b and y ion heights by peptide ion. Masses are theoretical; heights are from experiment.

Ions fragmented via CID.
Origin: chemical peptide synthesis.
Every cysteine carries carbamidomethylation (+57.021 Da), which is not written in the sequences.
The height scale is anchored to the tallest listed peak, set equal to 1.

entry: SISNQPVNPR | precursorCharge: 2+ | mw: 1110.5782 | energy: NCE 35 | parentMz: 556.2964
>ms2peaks
Masse 175.119 Int. 0.046 y1
Masse 201.123 Int. 0.054 b2
Masse 272.172 Int. 0.331 y2
Masse 288.155 Int. 0.040 b3
Masse 291.672 Int. 0.001 y5^2+
Masse 355.701 Int. 0.031 y6^2+
Masse 386.215 Int. 0.186 y3
Masse 402.198 Int. 0.047 b4
Masse 412.722 Int. 0.024 y7^2+
Masse 456.238 Int. 0.334 y8^2+
Masse 485.283 Int. 0.031 y4
Masse 530.257 Int. 0.350 b5
Masse 582.336 Int. 1.000 y5
Masse 627.310 Int. 0.005 b6
Masse 710.394 Int. 0.143 y6
Masse 726.378 Int. 0.061 b7
Masse 824.437 Int. 0.075 y7
Masse 840.421 Int. 0.182 b8
Masse 911.469 Int. 0.127 y8
Masse 937.474 Int. 0.018 b9

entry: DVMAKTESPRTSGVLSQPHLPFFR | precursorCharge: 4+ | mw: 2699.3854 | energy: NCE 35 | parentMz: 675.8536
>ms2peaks
Masse 215.103 Int. 0.060 b2
Masse 235.132 Int. 0.132 y3^2+
Masse 273.141 Int. 0.018 b5^2+
Masse 283.658 Int. 0.006 y4^2+
Masse 305.173 Int. 0.012 y7^3+
Masse 322.187 Int. 0.016 y2
Masse 323.665 Int. 0.009 b6^2+
Masse 340.200 Int. 0.021 y5^2+
Masse 346.143 Int. 0.124 b3
Masse 372.522 Int. 0.009 b10^3+
Masse 388.186 Int. 0.003 b7^2+
Masse 406.205 Int. 0.004 b11^3+
Masse 408.729 Int. 0.079 y6^2+
Masse 414.565 Int. 0.026 y10^3+
Masse 417.180 Int. 0.096 b4
Masse 435.215 Int. 0.006 b12^3+
Masse 447.587 Int. 0.012 y11^3+
Masse 454.222 Int. 0.015 b13^3+
Masse 457.256 Int. 0.461 y7^2+
Masse 466.594 Int. 0.013 y12^3+
Masse 469.256 Int. 0.019 y3
Masse 480.229 Int. 0.013 b9^2+
Masse 487.245 Int. 0.011 b14^3+
Masse 495.605 Int. 0.011 y13^3+
Masse 521.285 Int. 0.023 y8^2+
Masse 529.288 Int. 0.027 y14^3+
Masse 545.275 Int. 0.044 b5
Masse 558.279 Int. 0.052 b10^2+
Masse 564.801 Int. 0.036 y9^2+
Masse 566.309 Int. 1.000 y4
Masse 581.321 Int. 0.034 y15^3+
Masse 596.637 Int. 0.036 b17^3+
Masse 608.803 Int. 0.057 b11^2+
Masse 613.672 Int. 0.086 y16^3+
Masse 621.343 Int. 0.119 y10^2+
Masse 628.988 Int. 0.019 b18^3+
Masse 646.323 Int. 0.056 b6
Masse 652.319 Int. 0.053 b12^2+
Masse 674.674 Int. 0.001 b19^3+
Masse 679.393 Int. 0.165 y5
Masse 680.830 Int. 0.153 b13^2+
Masse 685.697 Int. 0.138 y18^3+
Masse 699.388 Int. 0.042 y12^2+
Masse 712.369 Int. 0.324 b20^3+
Masse 719.380 Int. 0.015 y19^3+
Masse 730.364 Int. 0.288 b14^2+
Masse 742.904 Int. 0.059 y13^2+
Masse 744.720 Int. 0.035 b21^3+
Masse 762.078 Int. 0.661 y20^3+
Masse 775.365 Int. 0.131 b7
Masse 793.742 Int. 0.102 b22^3+
Masse 816.452 Int. 0.171 y6
Masse 829.437 Int. 0.975 y22^3+
Masse 830.422 Int. 0.307 b16^2+
Masse 842.765 Int. 0.065 b23^3+
Masse 862.398 Int. 0.036 b8
Masse 862.460 Int. 0.036 y23^3+
Masse 871.478 Int. 0.040 y15^2+
Masse 894.451 Int. 0.422 b17^2+
Masse 913.504 Int. 0.500 y7
Masse 920.005 Int. 0.029 y16^2+
Masse 942.978 Int. 0.019 b18^2+
Masse 959.450 Int. 0.005 b9
Masse 963.521 Int. 0.043 y17^2+
Masse 1011.507 Int. 0.053 b19^2+
Masse 1028.042 Int. 0.026 y18^2+
Masse 1041.563 Int. 0.022 y8
Masse 1068.049 Int. 0.013 b20^2+
Masse 1078.566 Int. 0.085 y19^2+
Masse 1115.551 Int. 0.023 b10
Masse 1116.576 Int. 0.014 b21^2+
Masse 1128.595 Int. 0.029 y9
Masse 1142.614 Int. 0.030 y20^2+
Masse 1216.599 Int. 0.006 b11
Masse 1241.679 Int. 0.005 y10
Masse 1243.652 Int. 0.061 y22^2+
Masse 1263.644 Int. 0.001 b23^2+
Masse 1303.631 Int. 0.002 b12
Masse 1340.747 Int. 0.001 y11
Masse 1360.653 Int. 0.003 b13
Masse 1397.769 Int. 0.002 y12
Masse 1459.721 Int. 0.004 b14
Masse 1572.805 Int. 0.001 b15
Masse 1659.837 Int. 0.001 b16

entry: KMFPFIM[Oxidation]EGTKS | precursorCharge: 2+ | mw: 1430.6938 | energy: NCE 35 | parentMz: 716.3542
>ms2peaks
Masse 234.145 Int. 0.038 y2
Masse 260.143 Int. 0.051 b2
Masse 335.193 Int. 0.025 y3
Masse 391.192 Int. 0.030 y7^2+
Masse 392.214 Int. 0.142 y4
Masse 407.211 Int. 0.300 b3
Masse 456.230 Int. 0.031 b7^2+
Masse 504.264 Int. 0.068 b4
Masse 513.252 Int. 0.139 y9^2+
Masse 520.751 Int. 0.028 b8^2+
Masse 521.257 Int. 0.093 y5
Masse 549.262 Int. 0.034 b9^2+
Masse 586.786 Int. 0.241 y10^2+
Masse 599.785 Int. 0.104 b10^2+
Masse 651.332 Int. 0.157 b5
Masse 652.307 Int. 0.261 y11^2+
Masse 663.833 Int. 0.791 b11^2+
Masse 668.292 Int. 0.138 y6
Masse 764.416 Int. 0.245 b6
Masse 781.376 Int. 0.103 y7
Masse 911.452 Int. 0.178 b7
Masse 928.444 Int. 0.093 y8
Masse 1025.497 Int. 1.000 y9
Masse 1040.494 Int. 0.227 b8
Masse 1097.516 Int. 0.076 b9
Masse 1172.566 Int. 0.414 y10
Masse 1198.563 Int. 0.434 b10
Masse 1303.606 Int. 0.484 y11

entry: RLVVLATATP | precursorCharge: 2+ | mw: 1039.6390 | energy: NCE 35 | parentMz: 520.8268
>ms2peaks
Masse 217.118 Int. 0.047 y2
Masse 270.192 Int. 0.010 b2
Masse 288.155 Int. 0.005 y3
Masse 291.210 Int. 0.005 b5^2+
Masse 369.261 Int. 0.006 b3
Masse 377.253 Int. 0.015 b7^2+
Masse 389.203 Int. 0.051 y4
Masse 412.771 Int. 0.141 b8^2+
Masse 460.240 Int. 0.033 y5
Masse 463.295 Int. 1.000 b9^2+
Masse 468.329 Int. 0.042 b4
Masse 573.324 Int. 0.019 y6
Masse 581.413 Int. 0.012 b5
Masse 652.450 Int. 0.039 b6
Masse 672.393 Int. 0.002 y7
Masse 753.498 Int. 0.014 b7
Masse 824.535 Int. 0.102 b8
Masse 884.545 Int. 0.006 y9
Masse 925.583 Int. 0.420 b9

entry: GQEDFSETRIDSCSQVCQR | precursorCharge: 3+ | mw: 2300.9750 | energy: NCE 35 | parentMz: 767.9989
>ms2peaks
Masse 303.178 Int. 0.035 y2
Masse 315.130 Int. 0.095 b3
Masse 389.187 Int. 0.031 y6^2+
Masse 430.157 Int. 0.081 b4
Masse 463.208 Int. 0.494 y3
Masse 469.203 Int. 0.046 y7^2+
Masse 512.719 Int. 0.097 y8^2+
Masse 525.728 Int. 0.092 b9^2+
Masse 562.277 Int. 0.431 y4
Masse 570.232 Int. 0.052 y9^2+
Masse 577.225 Int. 0.198 b5
Masse 582.270 Int. 0.084 b10^2+
Masse 626.774 Int. 0.044 y10^2+
Masse 639.784 Int. 0.143 b11^2+
Masse 664.257 Int. 0.072 b6
Masse 683.299 Int. 0.064 b12^2+
Masse 690.335 Int. 0.165 y5
Masse 704.825 Int. 0.219 y11^2+
Masse 755.348 Int. 0.422 y12^2+
Masse 763.315 Int. 0.006 b13^2+
Masse 777.367 Int. 0.238 y6
Masse 793.300 Int. 0.068 b7
Masse 806.831 Int. 0.060 b14^2+
Masse 819.870 Int. 0.357 y13^2+
Masse 863.386 Int. 1.000 y14^2+
Masse 870.860 Int. 0.265 b15^2+
Masse 894.348 Int. 0.040 b8
Masse 920.394 Int. 0.500 b16^2+
Masse 937.398 Int. 0.776 y7
Masse 1000.410 Int. 0.057 b17^2+
Masse 1024.430 Int. 0.240 y8
Masse 1050.449 Int. 0.321 b9
Masse 1064.439 Int. 0.136 b18^2+
Masse 1122.984 Int. 0.011 y18^2+
Masse 1139.457 Int. 0.147 y9
Masse 1163.533 Int. 0.055 b10
Masse 1252.541 Int. 0.029 y10
Masse 1278.560 Int. 0.083 b11
Masse 1365.592 Int. 0.017 b12
Masse 1408.642 Int. 0.006 y11
Masse 1525.622 Int. 0.021 b13

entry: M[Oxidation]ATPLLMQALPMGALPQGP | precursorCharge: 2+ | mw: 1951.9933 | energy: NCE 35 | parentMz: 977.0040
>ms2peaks
Masse 398.203 Int. 0.100 y4
Masse 511.287 Int. 0.048 y5
Masse 770.387 Int. 0.012 y8
Masse 774.389 Int. 0.047 b7
Masse 867.439 Int. 1.000 y9
Masse 902.447 Int. 0.073 b8
Masse 1086.569 Int. 0.764 b10
Masse 1179.619 Int. 0.050 y12
Masse 1314.662 Int. 0.016 b12
Masse 1371.683 Int. 0.008 b13
Masse 1442.720 Int. 0.064 b14
Masse 1555.804 Int. 0.230 b15
Masse 1734.928 Int. 0.012 y17